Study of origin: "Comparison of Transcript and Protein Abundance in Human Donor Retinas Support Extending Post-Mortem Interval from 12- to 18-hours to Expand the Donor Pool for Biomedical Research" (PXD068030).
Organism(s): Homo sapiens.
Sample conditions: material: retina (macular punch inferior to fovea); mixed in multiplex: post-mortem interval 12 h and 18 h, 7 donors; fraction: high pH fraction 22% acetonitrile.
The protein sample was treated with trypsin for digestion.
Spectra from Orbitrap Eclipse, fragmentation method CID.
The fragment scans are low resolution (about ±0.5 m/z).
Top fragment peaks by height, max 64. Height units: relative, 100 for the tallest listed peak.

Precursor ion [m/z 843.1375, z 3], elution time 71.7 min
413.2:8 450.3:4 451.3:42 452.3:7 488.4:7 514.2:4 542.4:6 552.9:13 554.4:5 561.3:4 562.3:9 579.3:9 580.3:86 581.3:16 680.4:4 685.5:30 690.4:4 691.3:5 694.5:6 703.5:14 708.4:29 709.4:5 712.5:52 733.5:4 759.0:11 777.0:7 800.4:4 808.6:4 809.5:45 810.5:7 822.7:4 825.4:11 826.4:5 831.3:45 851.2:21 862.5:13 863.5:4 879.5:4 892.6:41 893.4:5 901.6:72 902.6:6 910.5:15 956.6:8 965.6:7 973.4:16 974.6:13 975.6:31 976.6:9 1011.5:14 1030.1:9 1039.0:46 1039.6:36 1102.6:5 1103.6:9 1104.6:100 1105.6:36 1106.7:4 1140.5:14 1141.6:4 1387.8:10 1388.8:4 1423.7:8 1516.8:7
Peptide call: [TMTpro]-ITLTEIEPSVETTTQEK[TMTpro] (almost certain)
Mods: a TMTpro tag on the N-terminus and a TMTpro tag on K17
Chemical formula: C98[13C]14H189N21[15N]4O39
Theoretical neutral mass: 2526.3926 Da
Precursor mass error: -0.7 ppm
Bonds covered: 11 of 16
Source protein: Reticulon-1 (RTN1, Q16799)
Location: 283-299
Taxon: Homo sapiens
Precursor neutral mass: 2526.391 Da
Peaks accounted for: {"y_1": 451.3, "y_1+i": 452.3, "b_7²⁺": 552.9, "y_2-H2O": 562.3, "y_2": 580.3, "y_2+i": 581.3, "b_10-H2O²⁺": 685.5, "y_3-H2O": 690.4, "y_3-NH3": 691.3, "b_10²⁺": 694.5, "y_10-H2O²⁺": 703.5, "y_3": 708.4, "y_3+i": 709.4, "y_10²⁺": 712.5, "b_4": 733.5, "b_11²⁺": 759.0, "y_11²⁺": 777.0, "b_12-H2O²⁺": 800.4, "y_4": 809.5, "y_4+i": 810.5, "b_13-H2O²⁺": 851.2, "b_5": 862.5, "b_5+i": 863.5, "b_14-H2O²⁺": 901.6, "y_5": 910.5, "b_15-H2O²⁺": 965.6, "b_6": 975.6, "b_6+i": 976.6, "y_6": 1011.5, "b_16-H2O²⁺": 1030.1, "b_16²⁺": 1039.0, "b_7": 1104.6, "b_7+i": 1105.6, "y_7": 1140.5, "y_7+i": 1141.6, "b_10": 1387.8, "b_10+i": 1388.8, "y_10": 1423.7, "b_11": 1516.8}